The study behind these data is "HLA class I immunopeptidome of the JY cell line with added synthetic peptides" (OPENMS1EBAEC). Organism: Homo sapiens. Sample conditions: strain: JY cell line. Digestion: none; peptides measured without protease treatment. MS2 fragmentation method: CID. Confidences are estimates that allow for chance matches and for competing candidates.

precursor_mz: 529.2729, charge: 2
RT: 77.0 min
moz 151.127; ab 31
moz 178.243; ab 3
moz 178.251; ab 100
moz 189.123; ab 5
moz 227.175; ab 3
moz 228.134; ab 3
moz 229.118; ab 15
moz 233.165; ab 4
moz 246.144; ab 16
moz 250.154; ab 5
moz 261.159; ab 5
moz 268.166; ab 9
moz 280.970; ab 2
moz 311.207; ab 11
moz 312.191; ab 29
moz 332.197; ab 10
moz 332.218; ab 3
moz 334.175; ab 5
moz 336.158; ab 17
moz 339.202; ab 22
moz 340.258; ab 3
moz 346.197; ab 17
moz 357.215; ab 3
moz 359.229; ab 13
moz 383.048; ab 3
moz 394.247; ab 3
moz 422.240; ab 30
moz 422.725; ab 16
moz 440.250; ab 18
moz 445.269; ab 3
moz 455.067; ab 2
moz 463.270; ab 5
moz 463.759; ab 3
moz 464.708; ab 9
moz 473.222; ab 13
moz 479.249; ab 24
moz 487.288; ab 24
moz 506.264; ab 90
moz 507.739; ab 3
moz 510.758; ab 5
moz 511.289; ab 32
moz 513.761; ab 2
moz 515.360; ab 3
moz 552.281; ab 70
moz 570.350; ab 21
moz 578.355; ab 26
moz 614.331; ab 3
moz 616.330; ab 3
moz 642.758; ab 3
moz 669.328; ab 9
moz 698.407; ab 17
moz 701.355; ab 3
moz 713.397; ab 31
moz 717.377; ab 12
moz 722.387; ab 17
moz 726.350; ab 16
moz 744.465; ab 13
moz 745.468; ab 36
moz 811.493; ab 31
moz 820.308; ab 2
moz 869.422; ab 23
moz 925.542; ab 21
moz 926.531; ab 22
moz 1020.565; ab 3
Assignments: y2 189.123; y3 336.158; y5 506.264; y6 669.328; y7 726.350; b2 261.159; b3 332.197; b5 552.281; b7 722.387; b8 869.422; a2 233.165; int YGI 334.175
Best match: FLAGYGIM[+15.9949]GL
Confidence in the match: 0.99
Mods: oxidation on M8
Calculated mass: 1056.5314 Da
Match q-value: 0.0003
Neutral mass: 1056.531 Da
Order not shown by the fragments: F1-L2, G6-I7, G9-L10